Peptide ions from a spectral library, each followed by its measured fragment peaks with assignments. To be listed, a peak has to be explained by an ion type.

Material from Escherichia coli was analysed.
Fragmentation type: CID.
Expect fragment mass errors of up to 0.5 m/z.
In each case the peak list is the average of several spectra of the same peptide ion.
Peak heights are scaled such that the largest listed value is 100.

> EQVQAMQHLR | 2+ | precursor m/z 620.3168
240.1/18 "b2-H2O"
258.2/6 "b2"
288.3/12 "y2"
339.2/25 "b3-H2O"
357.3/5 "b3"
425.3/46 "y3"
426.3/7 "y3+i"
442.4/8 "y7^2"
467.2/17 "b4-H2O"
491.9/32 "y8^2"
535.4/5 "y4-H2O"
538.3/42 "b5-H2O"
553.3/53 "y4"
554.3/11 "y4+i"
556.4/12 "b5"
684.4/65 "y5"
685.4/25 "y5+i"
738.5/7 "y6-NH3"
755.5/100 "y6"
756.5/39 "y6+i"
815.6/4 "b7"
866.5/8 "y7-NH3"
867.6/4 "y7-NH3+i"
883.5/58 "y7"
884.6/27 "y7+i"
934.5/10 "b8-H2O"
952.4/6 "b8"
982.5/30 "y8"
983.5/16 "y8+i"
1047.5/13 "b9-H2O"
1065.6/8 "b9"
1066.5/5 "b9+i"
How sure: 0.99

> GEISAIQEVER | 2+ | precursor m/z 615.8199
440.2/17 "b5-H2O"
458.3/25 "b5"
523.0/64 "y9^2"
532.3/40 "y4"
543.3/14 "a6"
553.3/28 "b6-H2O"
571.4/59 "b6"
660.3/100 "y5"
699.5/17 "b7"
773.4/95 "y6"
774.4/17 "y6+i"
828.5/15 "b8"
844.5/34 "y7"
927.5/44 "b9"
931.5/79 "y8"
932.5/22 "y8+i"
1056.5/30 "b10"
1057.4/12 "b10+i"
How sure: 0.99